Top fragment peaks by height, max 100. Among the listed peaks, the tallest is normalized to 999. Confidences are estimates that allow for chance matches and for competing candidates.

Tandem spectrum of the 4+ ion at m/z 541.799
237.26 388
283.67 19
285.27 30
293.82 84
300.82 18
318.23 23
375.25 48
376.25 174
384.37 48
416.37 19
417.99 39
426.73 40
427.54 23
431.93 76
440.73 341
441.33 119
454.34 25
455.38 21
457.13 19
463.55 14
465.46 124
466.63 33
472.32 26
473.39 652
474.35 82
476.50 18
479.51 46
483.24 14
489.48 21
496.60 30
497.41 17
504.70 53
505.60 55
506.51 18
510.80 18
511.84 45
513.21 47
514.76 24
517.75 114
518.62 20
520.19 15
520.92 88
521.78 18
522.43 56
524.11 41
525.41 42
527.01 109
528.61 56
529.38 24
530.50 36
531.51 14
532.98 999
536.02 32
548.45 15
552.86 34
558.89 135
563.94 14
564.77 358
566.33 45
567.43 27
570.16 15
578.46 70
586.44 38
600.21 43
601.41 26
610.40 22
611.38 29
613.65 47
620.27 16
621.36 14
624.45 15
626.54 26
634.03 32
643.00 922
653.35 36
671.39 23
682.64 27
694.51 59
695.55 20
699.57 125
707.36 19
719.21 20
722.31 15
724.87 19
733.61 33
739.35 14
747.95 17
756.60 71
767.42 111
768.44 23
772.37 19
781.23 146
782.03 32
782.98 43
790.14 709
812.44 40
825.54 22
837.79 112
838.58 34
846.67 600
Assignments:
* 376.25 = y1 +K(+229.16)
* 473.39 = y2 +P
* 237.26 = y2^2
* 586.44 = y3 +L
* 293.82 = y3^2
* 699.57 = y4 +L
* 520.92 = y7^2 +FHG
* 643.00 = y9^2 +ED
* 285.27 = b3 +RGA
* 566.33 = b6 +PPS
* 653.35 = b7 +S
* 767.42 = b8 +N
* 440.73 = b9^2 +I
* 790.14 = b15^2
* 527.01 = b15^3
* 846.67 = b16^2 +L
* 564.77 = b16^3
* 474.35 = y2 isotope
* 768.44 = b8 isotope
Top hit: RGAPPSSNIEDFHGLLPK(+229.16)
Confidence in the match: 99%
Not ruled out: none
Modifications: a TMT 6/10/11-plex tag on K18
Share of listed intensity explained: 55%
Bond coverage: 10 of 17
Protein: Matrin-3 (MATR3, P43243)
Observed mass: 2163.167 Da
Stretches of unproven order: R1-A3, P4-S6, E10-D11, F12-G14

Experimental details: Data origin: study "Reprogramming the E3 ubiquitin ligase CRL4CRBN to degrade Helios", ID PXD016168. Source species: Homo sapiens. Recorded for this sample: run type: fraction series; strain: Jurkat; material: cells; health: T-cell acute lymphoblastic leukemia cell line; time: 4 hours; tmt channels: vehicle (DMSO) x3, ALV1 1 µM, ALV2 1 µM; fraction: 24. Protease for the digest: trypsin. The spectra come from Orbitrap Fusion Lumos, and fragmentation was by CID. Fragment tolerance: 0.5 m/z.